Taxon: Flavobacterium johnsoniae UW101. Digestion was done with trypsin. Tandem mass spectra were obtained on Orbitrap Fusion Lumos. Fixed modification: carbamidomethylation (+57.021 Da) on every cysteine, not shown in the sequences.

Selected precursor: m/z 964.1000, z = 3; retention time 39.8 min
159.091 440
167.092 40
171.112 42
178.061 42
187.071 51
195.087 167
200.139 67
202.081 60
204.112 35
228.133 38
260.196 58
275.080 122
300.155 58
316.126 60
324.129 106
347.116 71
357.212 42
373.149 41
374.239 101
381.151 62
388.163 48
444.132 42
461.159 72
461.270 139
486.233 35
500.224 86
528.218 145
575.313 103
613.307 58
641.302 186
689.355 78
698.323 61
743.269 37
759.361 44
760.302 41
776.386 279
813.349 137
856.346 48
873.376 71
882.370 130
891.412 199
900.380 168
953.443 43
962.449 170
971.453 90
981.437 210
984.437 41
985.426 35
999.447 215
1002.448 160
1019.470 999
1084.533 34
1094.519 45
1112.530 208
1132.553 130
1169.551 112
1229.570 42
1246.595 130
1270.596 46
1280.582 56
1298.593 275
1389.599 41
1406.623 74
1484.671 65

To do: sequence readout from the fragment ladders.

The neutral mass is 2889.278 Da for the 3+ precursor at m/z 964.1000.

y ladder (C-terminus first), start = water + proton (19.018):
y2 260.196: +241.178 = a gap consistent with K + L/I
y3 374.239: +114.043 = N
y4 461.270: +87.031 = S
y5 575.313: +114.043 = N
y6 689.355: +114.042 = N
y7 776.386: +87.031 = S
y8 891.412: +115.026 = D
y9 962.449: +71.037 = A
y10 1019.470: +57.021 = G
y11 1132.553: +113.083 = L/I
y12 1246.595: +114.042 = N
y13 1406.623: +160.028 = C(+57.02)
What is left from the last y ion to MH+: 1483.66 = a gap that this step does not resolve

Here is the b series, read from the N-terminus and starting from a proton (1.007):
b2 195.087: +194.080 = a gap consistent with G + H
b3 324.129: +129.042 = E
b4 381.151: +57.022 = G
b5 528.218: +147.067 = F
b6 641.302: +113.084 = L/I
b7 698.323: +57.021 = G
b8 813.349: +115.026 = D
b9 900.380: +87.031 = S
b10 999.447: +99.067 = V
b11 1112.530: +113.083 = L/I
b12 1169.551: +57.021 = G
b13 1298.593: +129.042 = E
b14 1484.671: +186.078 = W

Together the steps give [194.080 Da]EGFLGDSVLGEWCNLGADSNNSN[241.178 Da], with each open stretch written as its mass. Each L may be isoleucine.

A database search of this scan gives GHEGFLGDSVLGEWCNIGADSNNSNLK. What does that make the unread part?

194.080 = GH (calculated 194.080)
241.178 = LK (calculated 241.179)
Calculated mass 2889.299 Da; observed 2889.278 Da.

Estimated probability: 0.99
Peak identities: {"1019.470": "y10", "159.091": "imm(W)", "776.386": "y7", "1298.593": "b13", "999.447": "b10", "981.437": "b10-H2O", "1112.530": "b11", "891.412": "y8", "641.302": "b6", "962.449": "y9", "900.380": "b9", "195.087": "b2", "1002.448": "y10-NH3", "528.218": "b5", "461.270": "y4", "813.349": "b8", "882.370": "b9-H2O", "1246.595": "y12", "1132.553": "y11", "275.080": "internal CN", "1169.551": "b12", "324.129": "b3", "575.313": "y5", "374.239": "y3", "971.453": "a10", "500.224": "b10²⁺", "689.355": "y6", "1406.623": "y13", "461.159": "internal WCN", "347.116": "internal WC", "200.139": "internal NI-CO", "1484.671": "b14", "381.151": "b4", "698.323": "b7", "202.081": "internal SN", "316.126": "internal EW", "260.196": "y2", "613.307": "a6", "300.155": "internal LGE", "1280.582": "b13-H2O", "187.071": "internal EG", "388.163": "internal CNI", "1270.596": "a13", "1094.519": "b11-H2O", "759.361": "y7-NH3", "357.212": "y3-NH3", "171.112": "internal LG", "1229.570": "y12-NH3", "373.149": "internal GEW", "1389.599": "y13-NH3", "167.092": "a2", "228.133": "internal NI", "486.233": "internal LGEW", "1084.533": "a11"}